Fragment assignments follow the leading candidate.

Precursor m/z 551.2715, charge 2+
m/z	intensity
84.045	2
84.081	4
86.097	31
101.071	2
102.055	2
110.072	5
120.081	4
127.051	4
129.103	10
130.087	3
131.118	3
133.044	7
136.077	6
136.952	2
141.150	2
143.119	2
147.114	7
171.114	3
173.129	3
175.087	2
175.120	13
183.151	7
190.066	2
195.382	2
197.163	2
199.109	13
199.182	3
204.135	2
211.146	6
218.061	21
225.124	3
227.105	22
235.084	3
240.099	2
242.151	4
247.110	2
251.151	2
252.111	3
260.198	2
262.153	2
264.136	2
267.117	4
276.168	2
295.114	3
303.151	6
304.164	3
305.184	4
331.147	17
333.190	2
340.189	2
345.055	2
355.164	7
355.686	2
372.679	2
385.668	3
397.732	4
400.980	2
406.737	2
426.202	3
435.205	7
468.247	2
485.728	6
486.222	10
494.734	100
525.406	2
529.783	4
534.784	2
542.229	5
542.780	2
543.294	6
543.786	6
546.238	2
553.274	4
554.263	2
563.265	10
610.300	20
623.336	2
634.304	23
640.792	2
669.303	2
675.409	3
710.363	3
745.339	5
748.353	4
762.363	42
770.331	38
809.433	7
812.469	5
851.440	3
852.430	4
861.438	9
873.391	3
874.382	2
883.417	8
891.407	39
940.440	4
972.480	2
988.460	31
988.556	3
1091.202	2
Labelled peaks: 175.12 y1, 304.16 y2, 435.21 y3, 563.27 y4, 634.30 y5, 762.36 y6, 891.41 y7, 988.46 y8, 494.73 y8 2+, 211.15 b2, 340.19 b3, 468.25 b4, 546.24 y4-NH3, 745.34 y6-NH3, 372.68 y6-H2O 2+, 873.39 y7-H2O, 874.38 y7-NH3, 485.73 y8-H2O 2+, 486.22 y8-NH3 2+, 183.15 a2, 199.11 int PE-CO, 227.11 int PE, 355.16 int PEQ, 426.20 int PEQA, 554.26 int PEQAQ, 84.05 E-H2O immonium, 86.10 L/I immonium, 101.07 Q immonium, 102.06 E immonium
ID: IPEQAQMER (0.99)
Chemical formula: C45H76N14O16S
Mass error: +0.0 ppm
Explained intensity: 55%
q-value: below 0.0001
Order not shown by the fragments: none
Likely also present: C(cam)GIC(cam)GGYASR [z=2] - 218.06 b2, 262.15 y2, 331.15 b3, 333.19 y3, 553.27 y5, 610.30 y6, 770.33 y7, 883.42 y8, 940.44 y9

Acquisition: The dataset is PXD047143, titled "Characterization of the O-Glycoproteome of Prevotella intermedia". The analysed material came from Prevotella intermedia ATCC 25611 = DSM 20706. Sample details: strain: ATCC 25611. Peptides were generated by digestion with trypsin. Mass spectrometer used: Orbitrap Fusion Lumos.